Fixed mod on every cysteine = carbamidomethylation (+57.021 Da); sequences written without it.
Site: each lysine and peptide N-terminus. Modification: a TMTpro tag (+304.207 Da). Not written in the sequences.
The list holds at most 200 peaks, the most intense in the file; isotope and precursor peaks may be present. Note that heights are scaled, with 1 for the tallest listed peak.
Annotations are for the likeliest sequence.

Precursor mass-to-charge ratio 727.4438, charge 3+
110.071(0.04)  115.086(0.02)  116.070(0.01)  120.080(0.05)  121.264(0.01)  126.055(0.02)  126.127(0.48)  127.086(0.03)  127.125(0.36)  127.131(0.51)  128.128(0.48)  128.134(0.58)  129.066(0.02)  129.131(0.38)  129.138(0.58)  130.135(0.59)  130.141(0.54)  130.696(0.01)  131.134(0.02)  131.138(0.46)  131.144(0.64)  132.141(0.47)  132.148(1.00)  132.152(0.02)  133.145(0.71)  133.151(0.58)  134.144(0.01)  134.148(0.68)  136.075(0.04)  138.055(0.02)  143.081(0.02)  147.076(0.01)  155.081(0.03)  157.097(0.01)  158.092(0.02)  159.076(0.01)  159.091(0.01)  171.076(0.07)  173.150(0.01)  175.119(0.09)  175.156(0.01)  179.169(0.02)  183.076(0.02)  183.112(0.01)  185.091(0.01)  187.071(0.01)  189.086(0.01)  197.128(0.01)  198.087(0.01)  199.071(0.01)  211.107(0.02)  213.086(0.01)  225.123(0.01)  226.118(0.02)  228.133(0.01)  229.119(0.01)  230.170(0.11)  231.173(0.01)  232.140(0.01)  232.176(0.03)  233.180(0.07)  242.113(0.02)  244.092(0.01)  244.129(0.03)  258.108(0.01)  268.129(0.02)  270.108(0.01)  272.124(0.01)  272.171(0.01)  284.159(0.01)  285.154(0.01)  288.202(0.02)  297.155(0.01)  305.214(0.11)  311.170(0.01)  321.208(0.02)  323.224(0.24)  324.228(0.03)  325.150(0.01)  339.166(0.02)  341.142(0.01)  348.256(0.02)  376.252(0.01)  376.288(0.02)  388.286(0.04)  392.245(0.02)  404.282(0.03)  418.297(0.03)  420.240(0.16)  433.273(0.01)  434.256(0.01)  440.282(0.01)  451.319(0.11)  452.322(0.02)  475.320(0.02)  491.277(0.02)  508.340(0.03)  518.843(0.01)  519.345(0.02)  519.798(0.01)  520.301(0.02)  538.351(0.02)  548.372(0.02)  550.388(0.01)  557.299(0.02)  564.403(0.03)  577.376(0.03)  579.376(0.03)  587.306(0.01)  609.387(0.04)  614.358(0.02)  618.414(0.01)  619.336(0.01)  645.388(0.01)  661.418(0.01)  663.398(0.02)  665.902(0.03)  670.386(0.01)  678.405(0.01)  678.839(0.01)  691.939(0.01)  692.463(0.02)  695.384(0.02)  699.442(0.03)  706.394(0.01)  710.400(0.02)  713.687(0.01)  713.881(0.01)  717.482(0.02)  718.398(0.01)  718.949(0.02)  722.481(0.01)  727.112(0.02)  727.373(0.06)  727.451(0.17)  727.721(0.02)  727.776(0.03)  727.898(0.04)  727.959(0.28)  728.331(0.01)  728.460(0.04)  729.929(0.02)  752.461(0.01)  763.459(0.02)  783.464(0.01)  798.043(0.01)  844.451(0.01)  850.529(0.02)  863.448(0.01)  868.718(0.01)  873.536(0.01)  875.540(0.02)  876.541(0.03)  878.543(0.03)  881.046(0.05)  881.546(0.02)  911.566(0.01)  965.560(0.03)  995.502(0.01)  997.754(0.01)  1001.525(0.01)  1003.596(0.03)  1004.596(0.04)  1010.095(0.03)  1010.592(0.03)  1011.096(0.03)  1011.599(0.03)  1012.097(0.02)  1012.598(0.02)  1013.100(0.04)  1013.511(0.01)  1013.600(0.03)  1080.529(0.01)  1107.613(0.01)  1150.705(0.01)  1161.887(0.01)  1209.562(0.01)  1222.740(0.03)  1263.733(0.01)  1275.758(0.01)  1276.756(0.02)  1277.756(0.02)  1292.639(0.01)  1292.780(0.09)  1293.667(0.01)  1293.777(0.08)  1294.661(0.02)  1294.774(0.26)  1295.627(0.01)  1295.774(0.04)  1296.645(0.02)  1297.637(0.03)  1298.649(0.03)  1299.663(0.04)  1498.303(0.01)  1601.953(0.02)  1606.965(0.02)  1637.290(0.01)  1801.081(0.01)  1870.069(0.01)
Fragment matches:
mz,ion
451.319,y1 +K
538.351,y2 +S
609.387,y3 +A
850.529,y5 +QL
965.560,y6 +D
881.046,y10++
420.240,b1 +N(deam)
557.299,b2 +H
670.386,b3 +I
783.464,b4 +I
665.902,b6++ +KD
729.929,b7++ +Q
392.245,a1
110.071,imm(H)
305.214,cleaved tag
126.127,reporter
127.125,reporter
127.131,reporter
128.128,reporter
128.134,reporter
129.131,reporter
129.138,reporter
130.135,reporter
130.141,reporter
131.134,reporter
131.138,reporter
131.144,reporter
132.141,reporter
132.148,reporter
132.152,reporter
133.145,reporter
133.151,reporter
134.144,reporter
134.148,reporter
452.322,y1 13C
881.546,y10++ 13C
Sequences that fit:
1. N(deam)HIIKDQLASK, probability 99%
Modified residues: deamidation on N1
Elemental formula: C79[13C]21H169N19[15N]6O27
Monoisotopic mass: 2179.3146 Da
Cleavages seen: 10 of 10
Organism: Homo sapiens
Neutral mass: 2179.310 Da

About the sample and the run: The biological source of the sample is Homo sapiens. The proteins underwent trypsin digestion. The mass spectrometer used was Orbitrap Exploris 480, with HCD as the fragmentation method.